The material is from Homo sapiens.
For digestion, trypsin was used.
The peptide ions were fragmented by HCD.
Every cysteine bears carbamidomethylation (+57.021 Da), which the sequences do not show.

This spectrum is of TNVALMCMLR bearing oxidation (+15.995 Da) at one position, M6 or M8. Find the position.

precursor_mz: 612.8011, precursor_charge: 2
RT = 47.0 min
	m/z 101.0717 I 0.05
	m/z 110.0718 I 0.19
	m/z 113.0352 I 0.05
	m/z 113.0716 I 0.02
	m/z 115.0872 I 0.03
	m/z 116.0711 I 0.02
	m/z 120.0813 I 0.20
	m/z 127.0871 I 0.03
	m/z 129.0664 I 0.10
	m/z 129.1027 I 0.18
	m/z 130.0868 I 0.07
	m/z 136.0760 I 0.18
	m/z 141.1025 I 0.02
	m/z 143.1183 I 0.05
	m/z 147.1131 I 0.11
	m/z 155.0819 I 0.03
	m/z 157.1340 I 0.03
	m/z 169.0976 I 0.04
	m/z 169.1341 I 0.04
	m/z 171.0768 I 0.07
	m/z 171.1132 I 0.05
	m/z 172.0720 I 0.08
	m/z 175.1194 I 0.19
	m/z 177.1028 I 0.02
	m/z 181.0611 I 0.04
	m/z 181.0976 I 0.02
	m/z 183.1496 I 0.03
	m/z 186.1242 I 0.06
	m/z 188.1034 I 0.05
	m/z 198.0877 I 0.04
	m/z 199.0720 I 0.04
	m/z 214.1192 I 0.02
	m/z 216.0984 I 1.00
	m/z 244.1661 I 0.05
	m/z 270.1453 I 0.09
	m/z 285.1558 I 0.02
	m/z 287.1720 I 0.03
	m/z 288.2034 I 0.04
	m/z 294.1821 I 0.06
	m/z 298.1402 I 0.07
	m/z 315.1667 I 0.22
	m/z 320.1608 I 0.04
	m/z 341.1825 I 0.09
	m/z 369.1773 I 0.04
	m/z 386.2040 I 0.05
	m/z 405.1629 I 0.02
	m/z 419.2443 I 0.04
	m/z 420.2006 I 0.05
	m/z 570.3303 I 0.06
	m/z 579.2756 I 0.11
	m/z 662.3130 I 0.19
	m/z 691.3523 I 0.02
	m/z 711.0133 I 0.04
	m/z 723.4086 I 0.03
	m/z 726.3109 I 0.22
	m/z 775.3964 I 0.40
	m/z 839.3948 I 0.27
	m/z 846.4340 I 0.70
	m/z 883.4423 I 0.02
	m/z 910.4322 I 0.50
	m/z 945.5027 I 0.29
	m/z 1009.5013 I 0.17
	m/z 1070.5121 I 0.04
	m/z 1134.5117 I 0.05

M6 bears the modification, and the peptide is TNVALM[Oxidation]CMLR. Compatible with y3 at 419.2443 and y4 at 579.2756: M6. Not compatible: M8.

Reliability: 99%
Peak annotations: 143.1183 is VA-CO internal; 171.1132 is VA internal; 175.1194 is y1; 186.1242 is NV-CO internal; 188.1034 is a2; 198.0877 is b2-H2O; 199.0720 is b2-NH3; 214.1192 is NV internal; 216.0984 is b2; 285.1558 is NVA internal; 287.1720 is a3; 288.2034 is y2; 298.1402 is b3-NH3; 315.1667 is b3; 369.1773 is b4-NH3; 386.2040 is b4; 405.1629 is CML internal; 419.2443 is y3; 420.2006 is y6 2+; 579.2756 is y4; 662.3130 is y5-CH4SO; 726.3109 is y5; 775.3964 is y6-CH4SO; 839.3948 is y6; 846.4340 is y7-CH4SO; 910.4322 is y7; 945.5027 is y8-CH4SO; 1009.5013 is y8